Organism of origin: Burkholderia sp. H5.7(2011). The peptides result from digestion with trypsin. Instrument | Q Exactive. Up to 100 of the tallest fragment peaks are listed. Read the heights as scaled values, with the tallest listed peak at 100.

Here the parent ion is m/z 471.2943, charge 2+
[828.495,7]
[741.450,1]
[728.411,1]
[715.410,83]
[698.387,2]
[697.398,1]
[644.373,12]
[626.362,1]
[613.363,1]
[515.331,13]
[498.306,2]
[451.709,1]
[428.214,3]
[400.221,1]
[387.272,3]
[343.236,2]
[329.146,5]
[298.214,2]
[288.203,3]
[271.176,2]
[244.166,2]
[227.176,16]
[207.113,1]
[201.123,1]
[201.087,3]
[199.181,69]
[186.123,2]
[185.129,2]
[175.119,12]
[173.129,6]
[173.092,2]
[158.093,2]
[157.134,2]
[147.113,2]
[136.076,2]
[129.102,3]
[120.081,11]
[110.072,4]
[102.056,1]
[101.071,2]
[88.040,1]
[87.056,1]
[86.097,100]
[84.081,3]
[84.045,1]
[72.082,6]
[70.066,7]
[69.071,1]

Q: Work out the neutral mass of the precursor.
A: The m/z less the proton mass (1.00728), all multiplied by 2, is 940.574 Da.

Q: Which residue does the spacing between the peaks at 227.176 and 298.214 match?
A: A gap of 71.038 fits alanine (A), residue mass 71.037.

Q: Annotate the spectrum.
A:
y1 +R: 175.119
y2 +L: 288.203
y3 +V: 387.272
y4 +Q: 515.331
y5 +E: 644.373
y6 +A: 715.410
y7 +I: 828.495
b2 +LI: 227.176
b3 +A: 298.214
y1-NH3: 158.093
y2-NH3: 271.176
y4-NH3: 498.306
y5-H2O: 626.362
y6-H2O: 697.398
y6-NH3: 698.387
a2: 199.181
internal-IA-CO: 157.134
internal-AE-CO: 173.092
internal-IA: 185.129
internal-AE: 201.087
internal-AEQ: 329.146
internal-AEQV: 428.214
imm(V): 72.082
imm(E-H2O): 84.045
imm(L/I): 86.097
imm(Q): 101.071
imm(E): 102.056

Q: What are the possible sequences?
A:
1) LIAEQVLR (prob. 0.99)

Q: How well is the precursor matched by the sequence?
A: Using the theoretical m/z of 471.2926, one obtains an error of +3.7 ppm.

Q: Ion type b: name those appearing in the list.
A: b2 and b3.

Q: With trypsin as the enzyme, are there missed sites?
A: Zero.

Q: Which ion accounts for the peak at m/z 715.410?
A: Assignment for m/z 715.410: y6, i.e. the last 6 residues (AEQVLR), charge 1+.